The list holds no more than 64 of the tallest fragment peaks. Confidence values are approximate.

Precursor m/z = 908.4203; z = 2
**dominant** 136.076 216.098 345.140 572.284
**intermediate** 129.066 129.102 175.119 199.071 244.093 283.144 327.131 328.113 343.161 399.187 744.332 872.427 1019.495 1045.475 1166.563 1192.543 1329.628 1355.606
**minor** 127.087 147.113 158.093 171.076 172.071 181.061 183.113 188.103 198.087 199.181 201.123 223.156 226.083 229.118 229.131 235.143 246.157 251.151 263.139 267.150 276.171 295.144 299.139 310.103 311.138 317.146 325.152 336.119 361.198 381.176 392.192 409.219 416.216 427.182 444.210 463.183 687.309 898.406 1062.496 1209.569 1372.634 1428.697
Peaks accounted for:
- y_1 +R, 175.119
- y_2 +A, 246.157
- y_3 +Y, 409.219
- y_4 +Y, 572.284
- y_5 +D, 687.309
- y_6 +G, 744.332
- y_8 +FK[Carbamyl], 1062.496
- y_9 +F, 1209.569
- y_10 +Y, 1372.634
- b_2 +TN, 216.098
- b_3 +E, 345.140
- b_4 +V, 444.210
- y_1-NH3, 158.093
- y_2-NH3, 229.131
- y_3-NH3, 392.192
- y_7-NH3, 898.406
- y_8-NH3, 1045.475
- y_9-NH3, 1192.543
- y_10-NH3, 1355.606
- b_2-H2O, 198.087
- b_2-NH3, 199.071
- b_3-H2O, 327.131
- b_3-NH3, 328.113
- b_4-NH3, 427.182
- a_2, 188.103
- a_3, 317.146
- a_4, 416.216
- EV-CO internal, 201.123
- NE-H2O internal, 226.083
- EV internal, 229.118
- VY-CO internal, 235.143
- NE internal, 244.093
- VY internal, 263.139
- FF-CO internal, 267.150
- YF-CO internal, 283.144
- FF internal, 295.144
- YF internal, 311.138
- NEV-H2O internal, 325.152
- GDY internal, 336.119
- NEV internal, 343.161
- imm Y, 136.076
Candidates:
- TNEVYFFK[Carbamyl]GDYYAR (prob. 35%)
Neutral mass: 1814.826 Da

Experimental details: Protein digestion was performed with trypsin. Frag. method: HCD.